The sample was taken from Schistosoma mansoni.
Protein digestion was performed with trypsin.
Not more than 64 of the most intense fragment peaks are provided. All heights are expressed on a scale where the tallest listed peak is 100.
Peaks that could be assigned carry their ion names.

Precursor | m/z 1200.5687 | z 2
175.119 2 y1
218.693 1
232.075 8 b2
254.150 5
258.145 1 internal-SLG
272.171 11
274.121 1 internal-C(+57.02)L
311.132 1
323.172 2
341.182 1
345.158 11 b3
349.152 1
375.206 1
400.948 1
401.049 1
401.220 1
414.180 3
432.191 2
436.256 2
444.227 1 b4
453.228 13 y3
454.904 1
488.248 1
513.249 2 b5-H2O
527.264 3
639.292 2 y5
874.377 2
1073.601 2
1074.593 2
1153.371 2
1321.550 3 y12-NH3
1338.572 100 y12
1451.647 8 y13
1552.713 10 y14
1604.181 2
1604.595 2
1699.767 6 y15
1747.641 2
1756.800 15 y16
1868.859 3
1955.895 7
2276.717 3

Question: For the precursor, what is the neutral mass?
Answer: The calculation (m/z − 1.00728) × 2 returns 2399.123 Da.

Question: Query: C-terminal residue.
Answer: Residue: arginine (R).

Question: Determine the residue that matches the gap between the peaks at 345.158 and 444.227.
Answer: The gap is 99.069, which matches valine (V), residue mass 99.068.

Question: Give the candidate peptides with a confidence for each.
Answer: AC(+57.02)LVSLGFTIPNSSQGEADFMR
Confidence: very high, 99%

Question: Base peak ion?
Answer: What appears at m/z 1338.572 is y12, namely the last 12 residues (PNSSQGEADFMR), charge 1+.